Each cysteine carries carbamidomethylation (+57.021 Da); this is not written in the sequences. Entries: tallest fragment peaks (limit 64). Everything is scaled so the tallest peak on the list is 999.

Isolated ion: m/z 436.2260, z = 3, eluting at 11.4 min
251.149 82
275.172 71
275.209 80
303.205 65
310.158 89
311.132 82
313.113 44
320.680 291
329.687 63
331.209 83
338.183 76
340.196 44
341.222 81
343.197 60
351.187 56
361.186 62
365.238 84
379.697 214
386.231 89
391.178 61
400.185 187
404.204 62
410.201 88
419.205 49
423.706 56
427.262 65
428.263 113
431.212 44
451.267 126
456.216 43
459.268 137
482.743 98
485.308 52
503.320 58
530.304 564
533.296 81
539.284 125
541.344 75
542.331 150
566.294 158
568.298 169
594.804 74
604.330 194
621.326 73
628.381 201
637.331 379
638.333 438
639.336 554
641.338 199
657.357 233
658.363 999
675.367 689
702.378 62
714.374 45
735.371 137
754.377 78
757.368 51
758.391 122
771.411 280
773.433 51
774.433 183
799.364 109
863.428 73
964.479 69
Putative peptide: TQITQMAEEKK 90%
Mods: none
Elemental formula: C54H95N15O20S
Theoretical neutral mass: 1305.6599 Da
Precursor mass error: -2.8 ppm
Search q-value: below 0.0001
Source protein: Translation initiation factor IF-2 (infB, Q1DAM6)
Taxon: Myxococcus xanthus
Explained peaks:
- y5, 604.330
- y6, 735.371
- y9²⁺, 539.284
- y8²⁺, 482.743
- y4, 533.296
- y2, 275.209
- y10-NH3²⁺, 594.804
- y7, 863.428
- y8, 964.479
- b3, 343.197
- y7-NH3²⁺, 423.706
Probable co-eluting peptide: VNDGPLAGK, charge 2, m/z 435.74; its peaks: y3 275.172, y5 485.308, y6 542.331, y7 657.357

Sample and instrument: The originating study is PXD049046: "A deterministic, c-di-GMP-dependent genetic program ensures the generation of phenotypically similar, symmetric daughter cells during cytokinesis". The origin of the sample is Myxococcus xanthus. Cleavage enzyme: trypsin. MS instrument: Orbitrap Exploris 480 | fragmentation: HCD.